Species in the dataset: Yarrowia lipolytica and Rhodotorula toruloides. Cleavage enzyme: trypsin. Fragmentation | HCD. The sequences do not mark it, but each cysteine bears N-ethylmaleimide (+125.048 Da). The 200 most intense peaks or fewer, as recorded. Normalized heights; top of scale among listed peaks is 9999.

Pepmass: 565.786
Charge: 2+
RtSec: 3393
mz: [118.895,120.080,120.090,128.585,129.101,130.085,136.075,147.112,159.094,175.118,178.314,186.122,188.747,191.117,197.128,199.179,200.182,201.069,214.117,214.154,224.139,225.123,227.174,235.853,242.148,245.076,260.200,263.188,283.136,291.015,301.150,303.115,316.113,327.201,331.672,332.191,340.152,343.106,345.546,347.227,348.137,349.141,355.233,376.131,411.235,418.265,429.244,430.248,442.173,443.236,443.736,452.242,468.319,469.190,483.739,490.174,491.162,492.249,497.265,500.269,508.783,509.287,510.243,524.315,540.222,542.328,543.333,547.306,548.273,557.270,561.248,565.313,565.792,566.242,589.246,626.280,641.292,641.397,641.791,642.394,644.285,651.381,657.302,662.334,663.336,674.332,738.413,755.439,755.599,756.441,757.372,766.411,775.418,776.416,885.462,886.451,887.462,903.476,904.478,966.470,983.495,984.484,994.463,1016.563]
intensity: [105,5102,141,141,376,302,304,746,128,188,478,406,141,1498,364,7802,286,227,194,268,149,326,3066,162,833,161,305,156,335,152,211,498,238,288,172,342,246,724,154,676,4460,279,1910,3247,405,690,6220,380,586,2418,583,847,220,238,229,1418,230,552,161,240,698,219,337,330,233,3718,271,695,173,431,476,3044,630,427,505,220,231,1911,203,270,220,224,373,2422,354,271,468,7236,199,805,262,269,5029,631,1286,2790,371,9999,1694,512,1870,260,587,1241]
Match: FCNVLPGGAK [almost certain, 99%]
Modified residues: only the fixed ones | Chemical formula: C51H79N13O14S | Monoisotopic mass: 1129.5590 Da | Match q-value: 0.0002
Explained peaks: 755.439 y8, 429.244 y5, 120.080 imm. F, 348.137 a2, 542.328 y6, 376.131 b2, 641.397 y7, 983.495 y9, 490.174 b3, 756.441 y8 13C, 147.112 y1, 343.106 internal-CN, 442.173 internal-CNV, 492.249 y9++, 966.470 y9-NH3, 589.246 b4, 561.248 a4, 738.413 y8-NH3, 557.270 parent-NH3++, 186.122 internal-NV-CO, 430.248 y5 13C, 129.101 y1-H2O, 332.191 y4, 130.085 y1-NH3, 327.201 internal-NVL, 349.141 a2 13C, 543.333 y6 13C, 483.739 y9-NH3++, 214.117 internal-NV